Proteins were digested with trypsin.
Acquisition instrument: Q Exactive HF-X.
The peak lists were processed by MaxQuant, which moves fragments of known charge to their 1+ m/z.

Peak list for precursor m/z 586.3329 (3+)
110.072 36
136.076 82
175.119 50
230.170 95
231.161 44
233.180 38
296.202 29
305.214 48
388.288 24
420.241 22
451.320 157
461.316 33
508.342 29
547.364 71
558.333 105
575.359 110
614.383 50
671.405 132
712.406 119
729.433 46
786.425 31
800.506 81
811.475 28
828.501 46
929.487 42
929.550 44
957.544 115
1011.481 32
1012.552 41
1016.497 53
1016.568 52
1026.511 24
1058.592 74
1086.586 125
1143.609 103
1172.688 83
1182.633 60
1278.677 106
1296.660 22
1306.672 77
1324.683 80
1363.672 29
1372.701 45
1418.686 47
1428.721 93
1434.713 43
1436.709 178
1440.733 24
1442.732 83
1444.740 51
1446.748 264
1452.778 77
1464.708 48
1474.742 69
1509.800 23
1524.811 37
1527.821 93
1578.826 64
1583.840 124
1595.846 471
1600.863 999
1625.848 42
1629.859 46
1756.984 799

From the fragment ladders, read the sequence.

Neutral mass 1755.977 Da (precursor m/z 586.3329, 3+).

Start at 19.018 (water plus a proton) and follow the y series from the C-terminus:
y1 451.320: +432.302 = K(+304.21)
y2 614.383: +163.063 = Y
y3 671.405: +57.022 = G
y5 929.487: +258.082 = perhaps E + E
y? 1182.633: +253.146 = a gap that could be P + R
How far from the last y ion to MH+? 574.35 = a gap that could be N + R, after taking off the terminal +304.21

Beginning at a proton (1.007), read the b ions from the N-terminus:
b1 461.316: +460.309 = R with the terminal +304.21
b2 575.359: +114.043 = N
b4 729.433: +154.074 = a gap that could be G + P
b5 828.501: +99.068 = V
b6 957.544: +129.043 = E
b7 1086.586: +129.042 = E
b8 1143.609: +57.023 = G
b9 1306.672: +163.063 = Y
(MH+ - H2O) less the final b ion: 432.30 = K(+304.21)

Putting the steps together: [+304.2071]-RN[154.074 Da]VEEGYK[+304.2071]. This is not a full sequence.

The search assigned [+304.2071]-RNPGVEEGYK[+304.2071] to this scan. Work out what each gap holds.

PG accounts for the 154.074 gap (calc. 154.074).
The whole peptide comes to 1755.976 Da, against 1755.977 measured.

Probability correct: 99%
Peak assignments: 136.076 = imm Y | 231.161 = b1++ | 305.214 = tag ion | 451.320 = y1 | 461.316 = b1 | 547.364 = a2 | 558.333 = b2-NH3 | 575.359 = b2 | 614.383 = y2 | 671.405 = y3 | 712.406 = b4-NH3 | 729.433 = b4 | 800.506 = a5 | 811.475 = b5-NH3 | 828.501 = b5 | 929.487 = y5 | 929.550 = a6 | 957.544 = b6 | 1058.592 = a7 | 1086.586 = b7 | 1143.609 = b8 | 1182.633 = y8 | 1278.677 = a9 | 1306.672 = b9 | 1756.984 = parent